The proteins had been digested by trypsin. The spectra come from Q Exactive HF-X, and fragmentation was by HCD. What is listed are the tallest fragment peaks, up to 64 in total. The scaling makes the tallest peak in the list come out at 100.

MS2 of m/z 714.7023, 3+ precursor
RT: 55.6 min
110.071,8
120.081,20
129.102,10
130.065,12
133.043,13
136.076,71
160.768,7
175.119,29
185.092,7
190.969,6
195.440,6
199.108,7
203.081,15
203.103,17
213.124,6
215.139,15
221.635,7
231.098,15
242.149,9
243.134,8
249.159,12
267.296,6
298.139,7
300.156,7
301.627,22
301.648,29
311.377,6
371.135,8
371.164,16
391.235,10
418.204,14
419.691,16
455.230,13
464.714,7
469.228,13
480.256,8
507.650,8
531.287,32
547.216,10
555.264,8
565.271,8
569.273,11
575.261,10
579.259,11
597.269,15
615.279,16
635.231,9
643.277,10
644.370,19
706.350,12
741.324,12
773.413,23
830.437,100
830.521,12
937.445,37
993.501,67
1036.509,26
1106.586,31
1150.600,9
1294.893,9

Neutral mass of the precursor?
2141.085 Da. Working: subtract the proton mass 1.00728 from the m/z, then multiply by 3.

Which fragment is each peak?
- 175.119: y1 +R
- 418.204: y3 +QD
- 531.287: y4 +L
- 644.370: y5 +I
- 773.413: y6 +E
- 830.437: y7 +G
- 993.501: y8 +Y
- 1106.586: y9 +L
- 243.134: b2 +LE
- 547.216: b5 +SC(cam)G
- 741.324: b7 +PP
- 937.445: b9 +PV
- 1036.509: b10 +V
- 215.139: a2
- 242.149: LQ internal
- 300.156: GEI internal
- 391.235: PPPV internal
- 133.043: immonium C(cam)
- 136.076: immonium Y

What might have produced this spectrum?
LESC(cam)GPPPVVLYGEILQDR
ID confidence: 0.99